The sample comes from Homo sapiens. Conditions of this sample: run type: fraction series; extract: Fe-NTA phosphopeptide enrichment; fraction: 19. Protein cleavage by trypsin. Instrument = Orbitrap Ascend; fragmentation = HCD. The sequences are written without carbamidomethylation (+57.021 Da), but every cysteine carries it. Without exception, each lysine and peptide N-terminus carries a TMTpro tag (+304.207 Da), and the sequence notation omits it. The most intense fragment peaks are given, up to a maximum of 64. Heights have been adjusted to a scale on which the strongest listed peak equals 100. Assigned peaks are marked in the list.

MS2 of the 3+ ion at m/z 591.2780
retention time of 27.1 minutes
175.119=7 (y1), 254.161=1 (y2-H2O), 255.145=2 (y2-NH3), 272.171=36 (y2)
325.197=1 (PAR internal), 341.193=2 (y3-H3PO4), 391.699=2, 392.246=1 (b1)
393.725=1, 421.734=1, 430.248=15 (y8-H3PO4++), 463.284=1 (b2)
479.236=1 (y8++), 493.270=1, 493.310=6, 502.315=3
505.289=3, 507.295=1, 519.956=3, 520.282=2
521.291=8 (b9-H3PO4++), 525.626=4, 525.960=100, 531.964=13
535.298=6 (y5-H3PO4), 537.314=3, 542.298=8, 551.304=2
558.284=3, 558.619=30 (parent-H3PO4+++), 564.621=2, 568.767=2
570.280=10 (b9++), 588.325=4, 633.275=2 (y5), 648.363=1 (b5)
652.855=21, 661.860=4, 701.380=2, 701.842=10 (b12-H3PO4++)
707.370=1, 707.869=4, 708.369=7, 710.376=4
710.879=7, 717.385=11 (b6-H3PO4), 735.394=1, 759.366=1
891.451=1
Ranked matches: {"SAGAGS[+79.9663]PARPPS[+79.9663]PR": "near certain, 99%"}
PTMs: phosphorylation on S6 and phosphorylation on S12; Precursor error: -1.0 ppm; Backbone bonds with an ion: 7 of 13; From protein: U7 snRNA-associated Sm-like protein LSm11 (LSM11, P83369); Precursor neutral mass: 1770.812 Da